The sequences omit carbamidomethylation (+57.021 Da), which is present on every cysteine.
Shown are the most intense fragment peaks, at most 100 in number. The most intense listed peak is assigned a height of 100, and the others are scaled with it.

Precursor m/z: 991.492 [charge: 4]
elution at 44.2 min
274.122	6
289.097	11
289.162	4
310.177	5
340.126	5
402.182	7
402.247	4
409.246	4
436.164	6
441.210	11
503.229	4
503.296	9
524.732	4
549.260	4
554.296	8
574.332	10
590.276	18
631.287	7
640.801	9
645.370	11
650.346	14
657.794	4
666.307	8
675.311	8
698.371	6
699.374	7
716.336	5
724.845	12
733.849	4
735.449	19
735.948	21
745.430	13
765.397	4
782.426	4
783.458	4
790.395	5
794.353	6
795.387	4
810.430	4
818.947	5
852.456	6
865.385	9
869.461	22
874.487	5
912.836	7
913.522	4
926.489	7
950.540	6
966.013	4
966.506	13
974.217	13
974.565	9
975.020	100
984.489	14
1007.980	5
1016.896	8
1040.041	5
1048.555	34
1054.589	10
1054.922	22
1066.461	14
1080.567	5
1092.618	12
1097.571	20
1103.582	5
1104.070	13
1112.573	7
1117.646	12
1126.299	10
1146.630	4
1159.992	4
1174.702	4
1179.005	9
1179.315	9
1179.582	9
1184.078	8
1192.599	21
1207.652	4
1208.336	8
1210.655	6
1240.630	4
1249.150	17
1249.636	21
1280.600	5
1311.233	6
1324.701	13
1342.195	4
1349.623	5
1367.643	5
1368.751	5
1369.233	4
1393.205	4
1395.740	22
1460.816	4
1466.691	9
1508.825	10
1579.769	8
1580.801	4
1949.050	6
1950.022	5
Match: [Carbamyl]-KEMAQYASNITSVLCQFPSQQIANILDSHAATLNR 25%
Precursor neutral mass: 3961.939 Da
Ion assignments:
internal LC: 274.12
internal CQ: 289.10
y2: 289.16
internal DSH: 340.13
internal LCQ: 402.18
y3: 402.25
internal CQF: 436.16
internal PSQQ: 441.21
b4: 503.23
y4: 503.30
b9-H2O(2+): 524.73
internal PSQQI: 554.30
y5: 574.33
b10(2+): 590.28
b5: 631.29
b11(2+): 640.80
y6: 645.37
y18(3+): 650.35
b12-H2O(2+): 675.31
y13(2+): 698.37
y19(3+): 699.37
b13-H2O(2+): 724.85
b13(2+): 733.85
y7-NH3: 765.40
y7: 782.43
b14(2+): 790.40
b6: 794.35
y21(3+): 795.39
y15-NH3(2+): 810.43
y15(2+): 818.95
b7: 865.39
y8: 869.46
y17(2+): 926.49
y18-H2O(2+): 966.01
y26(3+): 966.51
y18(2+): 975.02
y9: 984.49
b17(2+): 1007.98
y19-NH3(2+): 1040.04
y19(2+): 1048.56
b9: 1066.46
y10: 1097.57
y20-H2O(2+): 1103.58
y20-NH3(2+): 1104.07
y20(2+): 1112.57
y21-NH3(2+): 1184.08
y21(2+): 1192.60
y11: 1210.66
y22-NH3(2+): 1240.63
y22(2+): 1249.15
b11: 1280.60
y12: 1324.70
y24(2+): 1342.20
b12-H2O: 1349.62
b12: 1367.64
y13: 1395.74
b13: 1466.69
y14: 1508.83
b14: 1579.77
y18: 1949.05

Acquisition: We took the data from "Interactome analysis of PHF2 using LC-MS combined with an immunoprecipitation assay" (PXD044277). Sample origin: Homo sapiens. HepG2 cells transfected with Flag/SBP-PHF2; anti-Flag or streptavidin affinity pull-down; SDS-PAGE, in-gel reduction, alkylation and trypsin digestion; nanoLC (Easy nLC-1000) Q Exactive, data-dependent top-20 MS/MS, 70 min gradient. The sample: strain: HepG2; material: cells; genotype: overexpression of Flag/SBP-tagged PHF2; extract: streptavidin affinity pull-down; treatment: bait: Flag/SBP-PHF2. Peptides were generated by digestion with trypsin. These are HCD spectra acquired on Q Exactive.